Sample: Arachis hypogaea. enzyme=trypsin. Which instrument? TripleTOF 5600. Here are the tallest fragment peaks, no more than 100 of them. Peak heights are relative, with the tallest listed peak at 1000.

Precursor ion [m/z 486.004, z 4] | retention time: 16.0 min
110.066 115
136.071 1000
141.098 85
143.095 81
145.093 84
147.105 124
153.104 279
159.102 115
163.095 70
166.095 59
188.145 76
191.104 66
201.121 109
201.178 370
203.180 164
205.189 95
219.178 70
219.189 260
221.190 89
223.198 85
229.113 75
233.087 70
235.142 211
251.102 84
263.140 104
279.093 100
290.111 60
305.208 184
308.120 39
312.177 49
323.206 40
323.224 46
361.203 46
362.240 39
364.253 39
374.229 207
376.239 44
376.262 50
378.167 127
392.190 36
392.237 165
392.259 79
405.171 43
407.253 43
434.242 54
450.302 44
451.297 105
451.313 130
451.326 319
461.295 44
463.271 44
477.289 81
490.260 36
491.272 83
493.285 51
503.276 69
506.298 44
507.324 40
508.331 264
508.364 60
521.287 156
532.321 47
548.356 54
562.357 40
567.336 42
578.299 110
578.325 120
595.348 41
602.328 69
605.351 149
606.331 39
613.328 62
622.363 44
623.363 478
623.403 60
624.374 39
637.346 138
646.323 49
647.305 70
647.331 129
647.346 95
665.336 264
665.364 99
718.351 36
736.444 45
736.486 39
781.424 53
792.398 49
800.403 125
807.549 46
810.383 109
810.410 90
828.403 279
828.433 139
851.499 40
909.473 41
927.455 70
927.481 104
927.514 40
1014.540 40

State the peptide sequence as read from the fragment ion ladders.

The 4+ precursor at m/z 486.004 corresponds to a neutral mass of 1939.987 Da.

Start at 19.018 (water plus a proton) and follow the y series from the C-terminus:
y1 451.313: +432.295 = K(+304.21)
y2 508.331: +57.018 = G
y3 623.363: +115.032 = a mass that would fit D
y4 736.444: +113.081 = L/I
y6 1014.540: +278.096 = a mass that would fit D + Y, or F + M
Remainder from the last y ion to MH+: 926.45 = residues left unassigned

We read the b series from the N-terminus, starting from a proton (1.007):
b1 392.237: +391.230 = S with the terminal +304.21
b2 521.287: +129.050 = E
b3 578.299: +57.012 = G
b4 665.336: +87.037 = S
b5 828.403: +163.067 = Y
b6 927.481: +99.078 = V

From these steps alone: [iTRAQ8plex]-SEGSYV{278.096}L{115.032}GK[iTRAQ8plex]. Read L as L or I.

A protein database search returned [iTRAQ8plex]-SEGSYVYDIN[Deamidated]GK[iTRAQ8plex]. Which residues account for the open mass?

278.096 = YD (calculated 278.090)
115.032 = N[Deamidated] (calculated 115.027)
Calculated mass 1939.999 Da; observed 1939.987 Da.

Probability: 0.99
Fragment ions: y(1) = 451.313 | y(2) = 508.331 | y(3) = 623.363 | y(4) = 736.444 | y(6) = 1014.540 | b(1) = 392.237 | b(2) = 521.287 | b(3) = 578.299 | b(4) = 665.336 | b(5) = 828.403 | b(6) = 927.481 | y(3)-H2O = 605.351 | y(3)-NH3 = 606.331 | b(2)-H2O = 503.276 | b(4)-H2O = 647.331 | b(5)-H2O = 810.383 | b(6)-H2O = 909.473 | a(1) = 364.253 | a(2) = 493.285 | a(4) = 637.346 | a(5) = 800.403 | int GSY-H2O = 290.111 | int GSY = 308.120 | int VYD = 378.167 | whole tag = 305.208